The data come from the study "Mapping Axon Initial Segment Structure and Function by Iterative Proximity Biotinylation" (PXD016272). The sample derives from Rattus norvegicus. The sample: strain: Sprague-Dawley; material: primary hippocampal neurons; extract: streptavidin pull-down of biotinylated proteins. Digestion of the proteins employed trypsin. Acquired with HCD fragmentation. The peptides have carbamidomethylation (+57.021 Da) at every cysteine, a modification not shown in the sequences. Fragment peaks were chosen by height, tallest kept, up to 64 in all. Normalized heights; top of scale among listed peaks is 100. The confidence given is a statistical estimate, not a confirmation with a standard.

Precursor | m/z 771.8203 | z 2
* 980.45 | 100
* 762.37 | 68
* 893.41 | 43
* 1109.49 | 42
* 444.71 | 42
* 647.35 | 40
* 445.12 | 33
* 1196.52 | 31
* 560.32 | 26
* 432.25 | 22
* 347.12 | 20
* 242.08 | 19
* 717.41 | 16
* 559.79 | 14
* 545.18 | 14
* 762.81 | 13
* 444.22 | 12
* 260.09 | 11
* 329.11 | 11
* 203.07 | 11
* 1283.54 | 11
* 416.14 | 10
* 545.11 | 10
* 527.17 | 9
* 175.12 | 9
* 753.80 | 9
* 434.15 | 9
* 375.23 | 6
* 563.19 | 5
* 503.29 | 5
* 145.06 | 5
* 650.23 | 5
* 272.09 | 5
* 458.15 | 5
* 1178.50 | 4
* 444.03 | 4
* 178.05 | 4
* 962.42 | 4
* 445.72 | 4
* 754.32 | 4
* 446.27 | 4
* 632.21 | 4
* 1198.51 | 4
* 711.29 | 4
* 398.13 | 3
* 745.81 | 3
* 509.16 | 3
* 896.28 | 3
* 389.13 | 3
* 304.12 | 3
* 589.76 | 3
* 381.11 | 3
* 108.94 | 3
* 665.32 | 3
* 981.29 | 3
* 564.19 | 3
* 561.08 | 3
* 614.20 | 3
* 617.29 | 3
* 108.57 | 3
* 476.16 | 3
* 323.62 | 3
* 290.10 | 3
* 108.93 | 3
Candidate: GSDSSESMDSGAGSIR
Estimated confidence: high
Formula: C57H95N19O29S; Calculated mass: 1541.6264 Da; Mass error: -0.2 ppm; Cleavages seen: 13 of 15; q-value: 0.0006; Termini: one end was not made by the enzyme; Residues the ladder does not order: G1-S2, S14-I15
Identified fragments: 175.12: y1, 375.23: y3, 432.25: y4, 503.29: y5, 560.32: y6, 647.35: y7, 762.37: y8, 893.41: y9, 980.45: y10, 1109.49: y11, 1196.52: y12, 1283.54: y13, 145.06: b2, 260.09: b3, 347.12: b4, 434.15: b5, 563.19: b6, 650.23: b7, 589.76: y12-H2O++, 242.08: b3-H2O, 329.11: b4-H2O, 416.14: b5-H2O, 545.18: b6-H2O, 632.21: b7-H2O, 762.81: parent-H2O++, 203.07: internal-SD, 272.09: internal-SDS-H2O, 290.10: internal-SDS, 304.12: internal-SSE